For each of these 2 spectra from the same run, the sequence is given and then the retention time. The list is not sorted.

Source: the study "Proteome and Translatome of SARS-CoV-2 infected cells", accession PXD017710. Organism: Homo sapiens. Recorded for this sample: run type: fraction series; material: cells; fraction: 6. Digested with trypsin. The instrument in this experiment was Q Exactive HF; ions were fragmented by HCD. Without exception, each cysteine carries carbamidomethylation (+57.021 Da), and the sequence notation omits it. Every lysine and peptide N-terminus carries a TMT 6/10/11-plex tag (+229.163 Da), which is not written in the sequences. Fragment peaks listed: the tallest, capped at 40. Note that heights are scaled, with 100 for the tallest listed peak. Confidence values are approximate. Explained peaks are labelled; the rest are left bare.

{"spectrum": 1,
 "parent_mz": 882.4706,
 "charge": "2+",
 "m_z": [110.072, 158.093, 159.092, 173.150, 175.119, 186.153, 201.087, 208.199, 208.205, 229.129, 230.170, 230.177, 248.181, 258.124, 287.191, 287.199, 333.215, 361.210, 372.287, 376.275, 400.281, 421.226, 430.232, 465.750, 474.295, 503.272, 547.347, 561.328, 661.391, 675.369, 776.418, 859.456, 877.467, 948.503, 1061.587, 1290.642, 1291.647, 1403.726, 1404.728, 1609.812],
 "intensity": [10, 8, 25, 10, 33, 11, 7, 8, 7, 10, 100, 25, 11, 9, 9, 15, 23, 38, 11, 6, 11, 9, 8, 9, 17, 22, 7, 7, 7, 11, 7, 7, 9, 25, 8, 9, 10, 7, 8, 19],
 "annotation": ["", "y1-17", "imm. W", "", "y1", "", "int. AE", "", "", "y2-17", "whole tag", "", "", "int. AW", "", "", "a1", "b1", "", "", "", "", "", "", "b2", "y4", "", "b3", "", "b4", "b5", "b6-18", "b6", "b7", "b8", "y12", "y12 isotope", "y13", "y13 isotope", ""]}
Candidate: MLSNTTAIAEAWAR 99%
RT (min): 103.7

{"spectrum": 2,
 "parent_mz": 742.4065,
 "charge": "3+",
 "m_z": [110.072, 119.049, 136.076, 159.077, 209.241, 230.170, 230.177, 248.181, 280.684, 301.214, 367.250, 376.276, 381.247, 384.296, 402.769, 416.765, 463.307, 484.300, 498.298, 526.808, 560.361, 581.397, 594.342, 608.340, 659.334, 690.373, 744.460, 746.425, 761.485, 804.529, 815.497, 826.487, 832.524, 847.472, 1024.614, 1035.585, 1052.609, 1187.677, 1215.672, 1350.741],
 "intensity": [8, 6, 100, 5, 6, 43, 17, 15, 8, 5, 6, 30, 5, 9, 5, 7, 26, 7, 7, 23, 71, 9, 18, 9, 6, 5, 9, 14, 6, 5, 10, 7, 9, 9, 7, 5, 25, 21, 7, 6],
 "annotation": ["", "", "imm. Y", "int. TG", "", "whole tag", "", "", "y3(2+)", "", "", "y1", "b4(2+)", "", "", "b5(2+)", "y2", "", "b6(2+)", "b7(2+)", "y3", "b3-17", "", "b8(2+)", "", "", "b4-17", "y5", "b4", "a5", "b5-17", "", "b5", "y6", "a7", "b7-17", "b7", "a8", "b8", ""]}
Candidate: RVLYAYGYYTGEPSK 99%
RT (min): 68.5